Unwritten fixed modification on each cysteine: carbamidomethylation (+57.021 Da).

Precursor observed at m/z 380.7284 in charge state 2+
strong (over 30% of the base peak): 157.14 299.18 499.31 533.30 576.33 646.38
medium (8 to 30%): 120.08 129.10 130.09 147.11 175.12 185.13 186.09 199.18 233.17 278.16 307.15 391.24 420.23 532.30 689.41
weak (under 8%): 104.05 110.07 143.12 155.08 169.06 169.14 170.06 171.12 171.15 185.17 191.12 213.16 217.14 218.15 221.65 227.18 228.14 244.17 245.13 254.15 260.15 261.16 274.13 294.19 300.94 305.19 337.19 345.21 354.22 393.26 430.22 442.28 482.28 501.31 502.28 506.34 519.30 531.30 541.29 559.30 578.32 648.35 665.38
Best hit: ALGQLMK, 99%
Mods: none
Theoretical neutral mass: 759.4313 Da
Matched intensity: 53%
Bonds covered: 6 of 6
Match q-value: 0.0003
Organism: Brochothrix thermosphacta
Order not shown by the fragments: none
Peak labels: Imm-M at 104.05; y1-H2O at 129.10; y1-NH3 at 130.09; int LG-CO at 143.12; y1 at 147.11; a2 at 157.14; int LG at 171.12; b2 at 185.13; int GQ at 186.09; int LM-CO at 217.14; int LM at 245.13; y2-H2O at 260.15; y2 at 278.16; int LGQ at 299.18; y6++ at 345.21; y3 at 391.24; int GQLM at 430.22; y4-NH3 at 502.28; y4 at 519.30; y5-NH3 at 559.30; y5 at 576.33; y6 at 689.41

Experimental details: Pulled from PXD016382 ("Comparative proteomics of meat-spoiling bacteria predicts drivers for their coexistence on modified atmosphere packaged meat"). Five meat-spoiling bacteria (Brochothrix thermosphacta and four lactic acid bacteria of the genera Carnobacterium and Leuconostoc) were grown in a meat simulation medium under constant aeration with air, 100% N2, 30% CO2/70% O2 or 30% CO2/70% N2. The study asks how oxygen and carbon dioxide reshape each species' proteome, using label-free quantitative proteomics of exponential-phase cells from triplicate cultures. Sample details: material: bacterial cells; medium: meat simulation medium; time: exponential growth phase. Proteins were subjected to digestion with trypsin. MS instrument: Q Exactive HF-X | fragmentation: HCD.